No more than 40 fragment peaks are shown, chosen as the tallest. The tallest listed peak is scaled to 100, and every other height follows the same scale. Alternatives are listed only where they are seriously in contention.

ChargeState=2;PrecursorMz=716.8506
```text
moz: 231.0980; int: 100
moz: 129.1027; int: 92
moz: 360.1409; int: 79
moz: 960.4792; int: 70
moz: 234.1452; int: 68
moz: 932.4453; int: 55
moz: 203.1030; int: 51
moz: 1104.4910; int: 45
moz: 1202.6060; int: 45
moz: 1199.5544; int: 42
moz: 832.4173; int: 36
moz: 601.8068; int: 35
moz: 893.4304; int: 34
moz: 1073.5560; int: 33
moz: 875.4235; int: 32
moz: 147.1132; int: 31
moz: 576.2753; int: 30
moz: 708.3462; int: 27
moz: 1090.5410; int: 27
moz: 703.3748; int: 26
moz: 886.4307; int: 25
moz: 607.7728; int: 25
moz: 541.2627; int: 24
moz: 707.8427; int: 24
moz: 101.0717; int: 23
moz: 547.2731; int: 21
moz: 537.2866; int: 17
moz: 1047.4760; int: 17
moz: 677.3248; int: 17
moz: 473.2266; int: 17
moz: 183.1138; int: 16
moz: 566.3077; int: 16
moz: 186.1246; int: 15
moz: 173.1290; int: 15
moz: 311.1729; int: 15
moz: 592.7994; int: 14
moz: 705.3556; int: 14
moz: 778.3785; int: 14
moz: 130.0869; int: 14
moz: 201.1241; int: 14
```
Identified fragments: y1 147.1132, y2 234.1452, y5 547.2731, y6 703.3748, y7 832.4173, y8 960.4792, y9 1073.5560, y9++ 537.2866, y10 1202.6060, y10++ 601.8068, b2 231.0980, b3 360.1409, b4 473.2266, b7 886.4307, b10 1199.5544, y1-H2O 129.1027, y1-NH3 130.0869, y10-H2O++ 592.7994, a2 203.1030, precursor-H2O++ 707.8427, immonium Q 101.0717, precursor-H2O++ 13C 708.3462
Plausible peptides:
1. TEEIQERPSESK (prob. 99%)
Mods: none; Formula: C58H97N17O25; Theoretical neutral mass: 1431.6842 Da; Matched intensity: 68%; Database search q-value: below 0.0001; Stretches of unproven order: T1-E2, P8-E10

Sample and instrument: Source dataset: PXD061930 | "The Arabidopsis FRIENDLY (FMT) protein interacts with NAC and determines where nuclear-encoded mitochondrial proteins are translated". The sample comes from Arabidopsis thaliana. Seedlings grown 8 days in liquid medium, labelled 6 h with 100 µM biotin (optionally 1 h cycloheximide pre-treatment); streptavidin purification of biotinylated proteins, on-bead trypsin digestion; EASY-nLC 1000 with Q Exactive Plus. Experimental condition: material: seedlings; time: 8 days growth, 6 h biotin labelling; medium: liquid medium; extract: streptavidin-purified biotinylated proteins, on-bead trypsin digest. Protein digestion was performed with trypsin. The peptides were measured on Q Exactive Plus.